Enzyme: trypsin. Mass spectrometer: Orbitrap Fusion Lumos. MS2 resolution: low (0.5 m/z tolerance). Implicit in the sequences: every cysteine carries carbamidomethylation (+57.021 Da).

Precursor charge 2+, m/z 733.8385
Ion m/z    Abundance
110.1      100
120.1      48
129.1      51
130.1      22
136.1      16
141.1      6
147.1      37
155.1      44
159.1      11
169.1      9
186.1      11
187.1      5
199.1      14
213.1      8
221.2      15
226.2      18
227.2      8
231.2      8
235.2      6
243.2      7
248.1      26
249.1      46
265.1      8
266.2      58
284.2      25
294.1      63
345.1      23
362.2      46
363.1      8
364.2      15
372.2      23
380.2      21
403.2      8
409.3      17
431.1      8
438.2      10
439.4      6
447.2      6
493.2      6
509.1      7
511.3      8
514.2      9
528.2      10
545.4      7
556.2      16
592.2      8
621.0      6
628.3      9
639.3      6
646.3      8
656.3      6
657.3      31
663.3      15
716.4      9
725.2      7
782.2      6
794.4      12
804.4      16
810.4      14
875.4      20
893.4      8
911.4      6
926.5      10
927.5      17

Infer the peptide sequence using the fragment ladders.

Converting the precursor at m/z 733.8385 (2+) to neutral mass gives 1465.662 Da.

We read the y series from the C-terminus, starting from water plus a proton (19.018):
y1 147.1: +128.1 = K/Q
y2 294.1: +147.0 = F
y3 409.3: +115.2 = D
y4 556.2: +146.9 = F
y5 657.3: +101.1 = T
y6 804.4: +147.1 = F
y7 875.4: +71.0 = A
Step from the last y ion to MH+: 591.3 = residues left unassigned

Starting from a proton (1.007), the b series reads from the N-terminus:
b2 266.2: +265.2 = a gap that fits H + K/Q (order open)
b3 380.2: +114.0 = N
b5 592.2: +212.0 = a gap that fits D + P, or L/I + V (order open)
b6 663.3: +71.1 = A
b7 810.4: +147.1 = F
b8 911.4: +101.0 = T

Putting the steps together: (265.2 Da)N(212.0 Da)AFTFDF(K/Q). This is not a full sequence.

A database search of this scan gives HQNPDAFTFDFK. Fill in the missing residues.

- HQ: calculated 265.117, observed 265.2
- PD: calculated 212.080, observed 212.0
Its calculated mass is 1465.663 Da, and the precursor gives 1465.662.

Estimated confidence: almost certain, 99%
Annotated peaks:
m/z 147.1: y1
m/z 294.1: y2
m/z 409.3: y3
m/z 556.2: y4
m/z 657.3: y5
m/z 804.4: y6
m/z 875.4: y7
m/z 438.2: y7²⁺
m/z 266.2: b2
m/z 380.2: b3
m/z 592.2: b5
m/z 663.3: b6
m/z 810.4: b7
m/z 911.4: b8
m/z 129.1: y1-H2O
m/z 639.3: y5-H2O
m/z 656.3: y11-H2O²⁺
m/z 248.1: b2-H2O
m/z 249.1: b2-NH3
m/z 362.2: b3-H2O
m/z 646.3: b6-NH3
m/z 893.4: b8-H2O
m/z 120.1: imm. F